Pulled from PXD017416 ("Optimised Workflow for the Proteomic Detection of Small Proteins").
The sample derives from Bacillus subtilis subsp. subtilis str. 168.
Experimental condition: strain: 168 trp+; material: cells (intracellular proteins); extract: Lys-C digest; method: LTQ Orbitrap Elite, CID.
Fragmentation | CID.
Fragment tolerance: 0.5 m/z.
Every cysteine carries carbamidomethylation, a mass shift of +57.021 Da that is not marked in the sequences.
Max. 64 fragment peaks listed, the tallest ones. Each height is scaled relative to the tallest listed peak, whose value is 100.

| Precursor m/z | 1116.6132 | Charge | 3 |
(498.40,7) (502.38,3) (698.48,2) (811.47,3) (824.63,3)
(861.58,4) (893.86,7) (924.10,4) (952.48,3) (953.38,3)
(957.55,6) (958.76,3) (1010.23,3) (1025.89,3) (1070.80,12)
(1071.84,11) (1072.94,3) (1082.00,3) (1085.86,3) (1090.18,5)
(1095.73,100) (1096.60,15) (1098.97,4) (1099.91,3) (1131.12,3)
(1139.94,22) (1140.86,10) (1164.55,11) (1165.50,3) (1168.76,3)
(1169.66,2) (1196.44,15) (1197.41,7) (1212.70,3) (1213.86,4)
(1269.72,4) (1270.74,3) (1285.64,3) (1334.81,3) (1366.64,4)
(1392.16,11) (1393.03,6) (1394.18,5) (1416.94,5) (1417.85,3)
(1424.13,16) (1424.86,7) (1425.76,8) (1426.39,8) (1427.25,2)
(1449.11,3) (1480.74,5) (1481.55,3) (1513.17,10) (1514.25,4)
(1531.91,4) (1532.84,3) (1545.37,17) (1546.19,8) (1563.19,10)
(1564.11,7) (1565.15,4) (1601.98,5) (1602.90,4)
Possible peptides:
- RLIDIVNPTPQTVDALM[Oxidation]RLDLPSGVDIEIK | probable
Mods: oxidation on M17
Chemical formula: C147H251N39O47S
Intensity explained: 31%
Backbone bonds with an ion: 9 of 29
Order not shown by the fragments: R1-D4, I5-N7, P8-D14, A15-L16, M17-R18, L19-D20, P22-V25, I27-K30
Ions assigned:
502.38: y4
957.55: y9
1070.80: y10
1601.98: y14
1425.76: y26++
498.40: b4
824.63: b7
1563.19: b14
1025.89: b18++
1139.94: b20++
1196.44: b21++
1366.64: b25++
1424.13: b26++
698.48: y6-H2O
1168.76: y11-NH3
1071.84: y10 iso1
1169.66: y11-NH3 iso1
1564.11: b14 iso1
1602.90: y14 iso1